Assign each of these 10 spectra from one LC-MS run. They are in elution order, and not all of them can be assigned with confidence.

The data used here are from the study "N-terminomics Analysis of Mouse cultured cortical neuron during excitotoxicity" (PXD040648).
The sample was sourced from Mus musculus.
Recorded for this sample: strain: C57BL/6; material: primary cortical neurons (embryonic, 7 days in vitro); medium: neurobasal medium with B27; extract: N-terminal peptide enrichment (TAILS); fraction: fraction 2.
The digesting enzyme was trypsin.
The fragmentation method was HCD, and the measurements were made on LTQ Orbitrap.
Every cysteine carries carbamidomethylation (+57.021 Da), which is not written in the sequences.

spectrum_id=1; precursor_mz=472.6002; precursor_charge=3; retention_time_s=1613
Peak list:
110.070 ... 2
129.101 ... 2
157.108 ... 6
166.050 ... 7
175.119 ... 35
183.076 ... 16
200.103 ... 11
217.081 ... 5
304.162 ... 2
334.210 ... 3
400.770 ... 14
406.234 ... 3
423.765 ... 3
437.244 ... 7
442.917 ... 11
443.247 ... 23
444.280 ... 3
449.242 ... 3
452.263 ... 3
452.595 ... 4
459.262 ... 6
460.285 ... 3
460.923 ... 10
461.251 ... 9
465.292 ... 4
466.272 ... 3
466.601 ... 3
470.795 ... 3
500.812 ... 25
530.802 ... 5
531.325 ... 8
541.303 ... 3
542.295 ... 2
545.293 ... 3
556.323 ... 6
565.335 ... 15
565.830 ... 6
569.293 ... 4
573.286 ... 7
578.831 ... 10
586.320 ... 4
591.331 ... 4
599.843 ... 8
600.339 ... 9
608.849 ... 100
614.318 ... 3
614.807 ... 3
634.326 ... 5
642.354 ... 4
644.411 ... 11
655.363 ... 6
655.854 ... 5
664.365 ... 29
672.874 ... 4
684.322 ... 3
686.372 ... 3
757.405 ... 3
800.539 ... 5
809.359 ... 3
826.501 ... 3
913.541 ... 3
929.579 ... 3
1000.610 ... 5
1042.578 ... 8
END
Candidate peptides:
1. AQSEAEK[Dimethyl]LAK[Dimethyl]ER, fairly high, 90%
Elemental formula: C60H106N18O21
Calculated monoisotopic mass: 1414.7780 Da
Explained intensity: 62%
Protein match: Moesin (Msn, P26041)
Organism: Mus musculus
Residues whose order the peaks leave open: none
Peak assignments: y1-H2O at 157.108, y1 at 175.119, b2-NH3 at 183.076, b2 at 200.103, SE internal at 217.081, y2 at 304.162, y6++ at 400.770, y10+++ at 406.234, y3 at 460.285, y7++ at 465.292, p-H2O+++ at 466.601, y8++ at 500.812, y4 at 531.325, y9-H2O++ at 556.323, y9++ at 565.335, y10-H2O++ at 599.843, y10-NH3++ at 600.339, y10++ at 608.849, y5 at 644.411, y11-NH3++ at 664.365, y11++ at 672.874, y6 at 800.539, y7 at 929.579, y8 at 1000.610

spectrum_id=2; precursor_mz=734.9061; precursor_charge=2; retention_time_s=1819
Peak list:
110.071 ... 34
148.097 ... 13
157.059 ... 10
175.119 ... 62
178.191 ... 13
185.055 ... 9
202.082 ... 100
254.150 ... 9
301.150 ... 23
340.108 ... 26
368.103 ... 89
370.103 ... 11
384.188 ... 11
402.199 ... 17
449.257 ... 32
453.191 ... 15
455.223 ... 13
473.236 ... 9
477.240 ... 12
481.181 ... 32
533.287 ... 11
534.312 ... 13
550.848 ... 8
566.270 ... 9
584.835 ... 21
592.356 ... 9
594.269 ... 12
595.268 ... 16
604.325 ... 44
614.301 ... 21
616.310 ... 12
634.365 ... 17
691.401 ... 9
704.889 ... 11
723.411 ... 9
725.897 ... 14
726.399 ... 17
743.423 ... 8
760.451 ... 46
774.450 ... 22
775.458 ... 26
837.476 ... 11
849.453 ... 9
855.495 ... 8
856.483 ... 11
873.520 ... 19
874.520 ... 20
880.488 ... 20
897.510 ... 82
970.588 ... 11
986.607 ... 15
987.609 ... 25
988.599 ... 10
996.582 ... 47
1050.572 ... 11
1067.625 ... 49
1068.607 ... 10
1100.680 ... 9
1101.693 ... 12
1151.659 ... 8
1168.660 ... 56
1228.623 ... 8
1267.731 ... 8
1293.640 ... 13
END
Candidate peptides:
1. SNVTAVHK[Dimethyl]ANIMR, fairly high, 90%
Elemental formula: C62H109N21O18S
Calculated monoisotopic mass: 1467.7980 Da
Explained intensity: 57%
Protein match: Isocitrate dehydrogenase [NAD] subunit alpha, mitochondrial (Idh3a, Q9D6R2)
Organism: Mus musculus
Residues whose order the peaks leave open: S1-N2, I11-M12
Peak assignments: immonium H at 110.071, y1 at 175.119, b2-NH3 at 185.055, b2 at 202.082, b3 at 301.150, b4-H2O at 384.188, b4 at 402.199, y7++ at 449.257, b5-H2O at 455.223, b5 at 473.236, y4 at 533.287, y9++ at 534.312, y10++ at 584.835, y5 at 604.325, y11++ at 634.365, p-H2O++ at 725.897, p-NH3++ at 726.399, y6-NH3 at 743.423, y6 at 760.451, y7-NH3 at 880.488, y7 at 897.510, y8 at 996.582, b10 at 1050.572, y9 at 1067.625, y10 at 1168.660, y11 at 1267.731

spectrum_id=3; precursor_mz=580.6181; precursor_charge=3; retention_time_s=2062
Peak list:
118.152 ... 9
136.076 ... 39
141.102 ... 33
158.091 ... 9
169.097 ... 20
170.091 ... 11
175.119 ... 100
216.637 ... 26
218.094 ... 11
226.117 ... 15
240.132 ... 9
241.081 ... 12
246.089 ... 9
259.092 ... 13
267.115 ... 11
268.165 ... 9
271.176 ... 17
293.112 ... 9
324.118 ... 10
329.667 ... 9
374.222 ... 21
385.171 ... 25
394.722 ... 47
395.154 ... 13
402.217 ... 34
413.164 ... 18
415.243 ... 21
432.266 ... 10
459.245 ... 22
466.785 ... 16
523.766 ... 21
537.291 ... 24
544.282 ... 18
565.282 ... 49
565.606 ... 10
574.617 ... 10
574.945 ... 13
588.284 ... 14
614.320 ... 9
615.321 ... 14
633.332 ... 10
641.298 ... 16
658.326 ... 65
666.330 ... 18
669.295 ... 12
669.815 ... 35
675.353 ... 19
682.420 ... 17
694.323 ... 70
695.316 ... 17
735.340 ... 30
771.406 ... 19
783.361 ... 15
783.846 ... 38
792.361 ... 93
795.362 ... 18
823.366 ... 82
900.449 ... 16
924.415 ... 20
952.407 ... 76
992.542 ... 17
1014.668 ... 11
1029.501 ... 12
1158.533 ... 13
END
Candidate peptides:
1. K[Dimethyl]NMYEEEINETRR, medium, 80%
2. [Dimethyl]-KNMYEEEINETRR, very low, 5%
Protein match: Lamin-B1 (Lmnb1, P14733)
Organism: Mus musculus
Peak assignments for the leading candidate: immonium Y at 136.076, y1-NH3 at 158.091, y1 at 175.119, y3++ at 216.637, NM-CO internal at 218.094, EE-H2O internal at 241.081, NM internal at 246.089, EE internal at 259.092, b2 at 271.176, YE internal at 293.112, y5-NH3++ at 329.667, a3 at 374.222, y6++ at 394.722, b3 at 402.217, y3-NH3 at 415.243, y3 at 432.266, y7++ at 459.245, y8++ at 523.766, y4-NH3 at 544.282, b4 at 565.282, p-H2O+++ at 574.617, p-NH3+++ at 574.945, y9++ at 588.284, y5-NH3 at 658.326, a5 at 666.330, y10++ at 669.815, y5 at 675.353, b5 at 694.323, y11++ at 735.340, y6-NH3 at 771.406, b12++ at 783.361, y12-NH3++ at 783.846, y12++ at 792.361, b6 at 823.366, y7-NH3 at 900.449, a7 at 924.415, b7 at 952.407, y8-NH3 at 1029.501, y9-NH3 at 1158.533

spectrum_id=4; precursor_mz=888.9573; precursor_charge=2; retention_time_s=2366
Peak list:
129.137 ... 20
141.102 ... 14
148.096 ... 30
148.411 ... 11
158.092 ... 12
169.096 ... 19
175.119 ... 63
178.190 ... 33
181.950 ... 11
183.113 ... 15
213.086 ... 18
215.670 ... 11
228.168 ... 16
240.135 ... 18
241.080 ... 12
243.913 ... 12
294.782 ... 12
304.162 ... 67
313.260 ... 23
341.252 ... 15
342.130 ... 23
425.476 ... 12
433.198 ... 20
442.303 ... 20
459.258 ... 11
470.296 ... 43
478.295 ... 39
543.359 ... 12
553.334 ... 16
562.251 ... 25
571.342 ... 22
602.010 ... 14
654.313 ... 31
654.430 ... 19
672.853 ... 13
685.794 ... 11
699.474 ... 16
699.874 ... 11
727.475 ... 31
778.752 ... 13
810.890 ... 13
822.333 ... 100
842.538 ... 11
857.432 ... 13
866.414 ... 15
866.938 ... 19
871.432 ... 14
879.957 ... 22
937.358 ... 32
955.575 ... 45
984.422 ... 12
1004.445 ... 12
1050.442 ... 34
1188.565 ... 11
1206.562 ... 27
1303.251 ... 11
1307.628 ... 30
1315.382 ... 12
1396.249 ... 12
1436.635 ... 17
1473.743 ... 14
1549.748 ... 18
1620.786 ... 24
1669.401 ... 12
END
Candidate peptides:
1. [Dimethyl]-KALETK[Dimethyl]LDMEEEER, fairly high, 90%
Elemental formula: C75H129N19O28S
Calculated monoisotopic mass: 1775.8975 Da
Explained intensity: 64%
Protein match: Kinesin-like protein KIF3A (Kif3a, P28741)
Organism: Mus musculus
Residues whose order the peaks leave open: M9-E10
Peak assignments: a1 at 129.137, y1-NH3 at 158.092, y1 at 175.119, b2 at 228.168, y2 at 304.162, a3 at 313.260, b3 at 341.252, y3 at 433.198, a4 at 442.303, b4 at 470.296, b8++ at 478.295, b5-H2O at 553.334, y4 at 562.251, b5 at 571.342, y10++ at 654.313, b11++ at 672.853, a6 at 699.474, b6 at 727.475, y13++ at 810.890, y6 at 822.333, p-H2O++ at 879.957, y7 at 937.358, b8 at 955.575, y8 at 1050.442, y9-H2O at 1188.565, y9 at 1206.562, y10 at 1307.628, y11 at 1436.635, b12 at 1473.743, y12 at 1549.748, y13 at 1620.786

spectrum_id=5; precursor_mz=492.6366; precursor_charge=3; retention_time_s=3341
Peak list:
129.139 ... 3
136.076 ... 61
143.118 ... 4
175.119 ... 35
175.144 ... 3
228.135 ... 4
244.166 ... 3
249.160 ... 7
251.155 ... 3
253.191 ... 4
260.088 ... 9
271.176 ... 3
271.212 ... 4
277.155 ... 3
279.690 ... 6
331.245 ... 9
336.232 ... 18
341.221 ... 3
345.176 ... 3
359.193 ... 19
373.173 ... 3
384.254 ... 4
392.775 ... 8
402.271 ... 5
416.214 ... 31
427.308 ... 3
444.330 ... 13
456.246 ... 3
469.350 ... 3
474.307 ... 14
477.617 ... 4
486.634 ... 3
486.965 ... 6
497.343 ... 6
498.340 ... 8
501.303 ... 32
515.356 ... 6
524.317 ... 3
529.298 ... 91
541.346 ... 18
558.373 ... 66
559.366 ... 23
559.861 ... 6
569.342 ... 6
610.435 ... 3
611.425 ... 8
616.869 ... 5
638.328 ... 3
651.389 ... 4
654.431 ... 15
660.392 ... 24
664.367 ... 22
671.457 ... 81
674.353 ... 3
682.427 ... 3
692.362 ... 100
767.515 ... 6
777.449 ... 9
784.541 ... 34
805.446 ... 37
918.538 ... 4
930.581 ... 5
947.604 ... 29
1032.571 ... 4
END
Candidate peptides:
1. K[Dimethyl]SDGIYIINLK[Dimethyl]R, fairly high, 85%
Elemental formula: C68H118N18O18
Calculated monoisotopic mass: 1474.8871 Da
Explained intensity: 89%
Protein match: Small ribosomal subunit protein uS2 (Rpsa, P14206)
Organism: Mus musculus
Residues whose order the peaks leave open: none
Peak assignments: a1 at 129.139, immonium Y at 136.076, y1 at 175.119, IN internal at 228.135, b2 at 244.166, IY-CO internal at 249.160, SDG internal at 260.088, y4-NH3++ at 271.176, IY internal at 277.155, y4++ at 279.690, y2 at 331.245, y5++ at 336.232, IIN internal at 341.221, b3 at 359.193, SDGI internal at 373.173, y6++ at 392.775, b4 at 416.214, y3-NH3 at 427.308, y3 at 444.330, y7++ at 474.307, p-H2O+++ at 486.634, p-NH3+++ at 486.965, INLK[Dimethyl] internal at 497.343, a5 at 501.303, b5 at 529.298, y4-NH3 at 541.346, y4 at 558.373, y10++ at 616.869, b11++ at 651.389, y5-NH3 at 654.431, y11++ at 660.392, a6 at 664.367, y5 at 671.457, b6-H2O at 674.353, b6 at 692.362, y6-NH3 at 767.515, a7 at 777.449, y6 at 784.541, b7 at 805.446, b8 at 918.538, y7-NH3 at 930.581, y7 at 947.604, b9 at 1032.571

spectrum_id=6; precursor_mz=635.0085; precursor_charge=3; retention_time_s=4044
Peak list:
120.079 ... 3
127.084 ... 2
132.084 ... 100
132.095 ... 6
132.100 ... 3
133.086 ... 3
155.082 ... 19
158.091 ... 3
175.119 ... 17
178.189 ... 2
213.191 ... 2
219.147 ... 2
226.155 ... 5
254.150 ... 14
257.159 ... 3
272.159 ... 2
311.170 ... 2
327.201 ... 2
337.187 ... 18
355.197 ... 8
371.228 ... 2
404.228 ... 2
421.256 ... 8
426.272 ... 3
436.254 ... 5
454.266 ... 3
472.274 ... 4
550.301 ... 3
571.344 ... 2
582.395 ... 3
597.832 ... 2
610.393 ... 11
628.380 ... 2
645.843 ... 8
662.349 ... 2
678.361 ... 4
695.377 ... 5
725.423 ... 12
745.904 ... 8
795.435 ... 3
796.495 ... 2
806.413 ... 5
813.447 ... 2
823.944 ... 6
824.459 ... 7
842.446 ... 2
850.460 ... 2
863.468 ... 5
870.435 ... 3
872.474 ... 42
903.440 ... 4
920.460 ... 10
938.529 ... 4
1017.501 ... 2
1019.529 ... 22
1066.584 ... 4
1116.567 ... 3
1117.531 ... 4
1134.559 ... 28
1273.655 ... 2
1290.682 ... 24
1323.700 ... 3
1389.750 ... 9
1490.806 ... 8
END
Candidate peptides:
1. [Dimethyl]-MPGVTVK[Dimethyl]DVNQQEFVR, fairly high, 90%
Elemental formula: C84H139N23O25S
Calculated monoisotopic mass: 1902.0033 Da
Explained intensity: 78%
Protein match: Small ribosomal subunit protein eS19 (Rps19, Q9CZX8)
Organism: Mus musculus
Residues whose order the peaks leave open: F14-V15
Peak assignments: immonium F at 120.079, a1 at 132.084, a1 isotope at 133.086, PG internal at 155.082, y1-NH3 at 158.091, y1 at 175.119, PGV internal at 254.150, y2-NH3 at 257.159, K[Dimethyl]D internal at 272.159, PGVT internal at 355.197, VK[Dimethyl]D internal at 371.228, y3-NH3 at 404.228, y3 at 421.256, PGVTV internal at 454.266, TVK[Dimethyl]D internal at 472.274, y4 at 550.301, PGVTVK[Dimethyl] internal at 610.393, y10++ at 645.843, y5 at 678.361, y11++ at 695.377, y12++ at 745.904, y13++ at 795.435, y6 at 806.413, y14++ at 823.944, y15-H2O++ at 863.468, y15++ at 872.474, y7-NH3 at 903.440, y7 at 920.460, y8 at 1019.529, y9-NH3 at 1117.531, y9 at 1134.559, y10-NH3 at 1273.655, y10 at 1290.682, y11 at 1389.750, y12 at 1490.806

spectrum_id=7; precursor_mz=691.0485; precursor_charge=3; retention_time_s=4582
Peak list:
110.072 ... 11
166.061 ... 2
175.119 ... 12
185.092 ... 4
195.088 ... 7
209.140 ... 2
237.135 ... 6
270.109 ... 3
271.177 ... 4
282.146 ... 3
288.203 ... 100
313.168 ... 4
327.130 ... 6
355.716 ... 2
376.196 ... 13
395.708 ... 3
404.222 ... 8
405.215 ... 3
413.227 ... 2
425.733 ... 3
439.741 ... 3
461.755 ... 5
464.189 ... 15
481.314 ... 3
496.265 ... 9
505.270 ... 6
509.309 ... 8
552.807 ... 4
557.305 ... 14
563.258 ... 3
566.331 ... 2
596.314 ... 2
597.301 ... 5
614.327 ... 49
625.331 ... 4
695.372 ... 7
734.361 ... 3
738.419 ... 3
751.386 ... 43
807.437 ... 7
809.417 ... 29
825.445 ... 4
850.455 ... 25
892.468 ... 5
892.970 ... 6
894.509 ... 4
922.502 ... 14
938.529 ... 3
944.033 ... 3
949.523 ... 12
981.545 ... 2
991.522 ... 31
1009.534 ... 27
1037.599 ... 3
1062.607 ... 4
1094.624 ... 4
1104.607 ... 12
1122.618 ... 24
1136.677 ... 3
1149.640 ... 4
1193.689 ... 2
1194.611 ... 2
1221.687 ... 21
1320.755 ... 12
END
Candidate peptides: no confident match

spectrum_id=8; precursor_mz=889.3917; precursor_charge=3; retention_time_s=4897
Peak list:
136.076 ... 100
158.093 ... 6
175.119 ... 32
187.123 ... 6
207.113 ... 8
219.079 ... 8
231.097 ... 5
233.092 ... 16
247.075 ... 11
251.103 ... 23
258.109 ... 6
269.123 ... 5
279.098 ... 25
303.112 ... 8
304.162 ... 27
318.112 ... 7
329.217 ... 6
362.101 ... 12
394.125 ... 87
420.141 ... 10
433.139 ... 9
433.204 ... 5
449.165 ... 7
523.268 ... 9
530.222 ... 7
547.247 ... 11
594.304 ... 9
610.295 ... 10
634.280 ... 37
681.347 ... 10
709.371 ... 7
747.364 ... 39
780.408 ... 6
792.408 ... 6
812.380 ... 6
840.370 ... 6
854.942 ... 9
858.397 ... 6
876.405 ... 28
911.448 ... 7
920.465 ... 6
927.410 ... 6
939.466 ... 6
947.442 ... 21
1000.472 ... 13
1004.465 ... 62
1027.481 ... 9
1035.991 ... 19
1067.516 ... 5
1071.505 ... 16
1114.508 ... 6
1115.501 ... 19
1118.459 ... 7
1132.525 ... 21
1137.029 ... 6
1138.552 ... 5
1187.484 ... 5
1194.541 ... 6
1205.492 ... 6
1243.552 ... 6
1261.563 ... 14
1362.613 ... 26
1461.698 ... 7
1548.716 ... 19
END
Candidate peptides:
1. YDDMATCM[Oxidation]KAVTEQGAELSNEER with an M+2 precursor, medium, 65%
2. YDDM[Oxidation]ATCMKAVTEQGAELSNEER with an M+2 precursor, very low, 25%
Protein match: 14-3-3 protein theta (Ywhaq, P68254)
Organism: Mus musculus
Peak assignments for the leading candidate: immonium Y at 136.076, y1-NH3 at 158.093, y1 at 175.119, DM-CO internal at 219.079, TE internal at 231.097, DM internal at 247.075, a2 at 251.103, EQ internal at 258.109, b2 at 279.098, y2 at 304.162, DMA internal at 318.112, DDM internal at 362.101, b3 at 394.125, DDMA internal at 433.139, y3 at 433.204, y4-NH3 at 530.222, y4 at 547.247, y5 at 634.280, y6 at 747.364, y7-H2O at 858.397, y7 at 876.405, y8 at 947.442, y9 at 1004.465, y10-H2O at 1114.508, y10-NH3 at 1115.501, y10 at 1132.525, y11-H2O at 1243.552, y11 at 1261.563, y12 at 1362.613

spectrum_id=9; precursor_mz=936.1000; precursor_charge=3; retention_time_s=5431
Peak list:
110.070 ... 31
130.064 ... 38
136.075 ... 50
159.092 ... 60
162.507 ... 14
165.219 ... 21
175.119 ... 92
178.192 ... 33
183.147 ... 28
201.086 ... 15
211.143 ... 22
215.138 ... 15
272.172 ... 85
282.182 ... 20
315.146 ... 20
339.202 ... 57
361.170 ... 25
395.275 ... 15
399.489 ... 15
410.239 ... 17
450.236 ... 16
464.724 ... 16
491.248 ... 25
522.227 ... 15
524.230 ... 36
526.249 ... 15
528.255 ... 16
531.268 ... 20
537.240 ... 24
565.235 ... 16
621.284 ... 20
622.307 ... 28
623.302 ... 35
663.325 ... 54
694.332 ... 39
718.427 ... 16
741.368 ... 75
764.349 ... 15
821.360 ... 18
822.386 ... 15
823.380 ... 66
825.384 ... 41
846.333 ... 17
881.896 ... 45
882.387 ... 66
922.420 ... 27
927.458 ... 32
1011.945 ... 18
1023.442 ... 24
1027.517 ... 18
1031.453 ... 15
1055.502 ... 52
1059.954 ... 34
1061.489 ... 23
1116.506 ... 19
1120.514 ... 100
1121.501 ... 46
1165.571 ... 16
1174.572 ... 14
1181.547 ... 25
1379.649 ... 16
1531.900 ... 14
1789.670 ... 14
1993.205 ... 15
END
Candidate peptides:
1. [Dimethyl:2H(4)]-K[Dimethyl:2H(4)]SDCGEWQWSVCVPTSGDCGLGTR, low, 40%
Peak assignments: immonium W at 159.092, a1 at 165.219, y1 at 175.119, b3 at 395.275, b8++ at 528.255, y6 at 663.325, b6 at 741.368, y9 at 922.420, b7 at 927.458, y10 at 1023.442, a8 at 1027.517, b8 at 1055.502, y11 at 1120.514

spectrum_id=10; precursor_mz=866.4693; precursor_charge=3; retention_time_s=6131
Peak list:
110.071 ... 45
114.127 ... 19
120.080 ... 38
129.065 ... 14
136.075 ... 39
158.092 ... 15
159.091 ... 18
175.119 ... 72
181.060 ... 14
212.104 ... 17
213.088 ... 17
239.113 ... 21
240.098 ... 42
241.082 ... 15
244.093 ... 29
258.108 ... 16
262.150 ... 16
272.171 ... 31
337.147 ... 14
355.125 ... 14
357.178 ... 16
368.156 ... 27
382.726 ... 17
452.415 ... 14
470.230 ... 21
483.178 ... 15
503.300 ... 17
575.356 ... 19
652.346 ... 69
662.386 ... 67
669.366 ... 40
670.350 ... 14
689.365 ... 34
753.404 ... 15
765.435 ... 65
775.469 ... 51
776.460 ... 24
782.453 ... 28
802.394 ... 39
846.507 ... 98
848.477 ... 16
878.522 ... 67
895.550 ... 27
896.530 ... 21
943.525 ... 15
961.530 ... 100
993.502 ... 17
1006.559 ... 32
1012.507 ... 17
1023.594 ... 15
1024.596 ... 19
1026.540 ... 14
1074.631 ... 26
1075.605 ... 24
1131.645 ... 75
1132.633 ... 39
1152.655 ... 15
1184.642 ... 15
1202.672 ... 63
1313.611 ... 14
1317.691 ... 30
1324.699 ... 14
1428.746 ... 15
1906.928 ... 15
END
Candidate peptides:
1. QQQQK[Dimethyl]IIQEQDAGLDALSSIISR, fairly high, 85%
Elemental formula: C110H189N33O39
Calculated monoisotopic mass: 2596.3820 Da
Explained intensity: 68%
Protein match: Syntaxin-8 (Stx8, O88983)
Organism: Mus musculus
Residues whose order the peaks leave open: Q1-K5, S19-I21
Peak assignments: AG internal at 129.065, y1-NH3 at 158.092, y1 at 175.119, b2-H2O at 239.113, b2-NH3 at 240.098, QD internal at 244.093, QE internal at 258.108, y2 at 262.150, DAGL internal at 357.178, b3-NH3 at 368.156, b6-H2O++ at 382.726, b8-H2O++ at 503.300, y5 at 575.356, b5-NH3 at 652.346, y6 at 662.386, b5 at 669.366, b11-H2O++ at 689.365, b13-H2O++ at 753.404, b6-NH3 at 765.435, y7 at 775.469, b6 at 782.453, y8 at 846.507, b7-NH3 at 878.522, b7 at 895.550, y9-H2O at 943.525, y9 at 961.530, b8-NH3 at 1006.559, b8 at 1023.594, b8 isotope at 1024.596, y10 at 1074.631, y11 at 1131.645, b9 at 1152.655, y12-H2O at 1184.642, y12 at 1202.672, y13 at 1317.691, y14-NH3 at 1428.746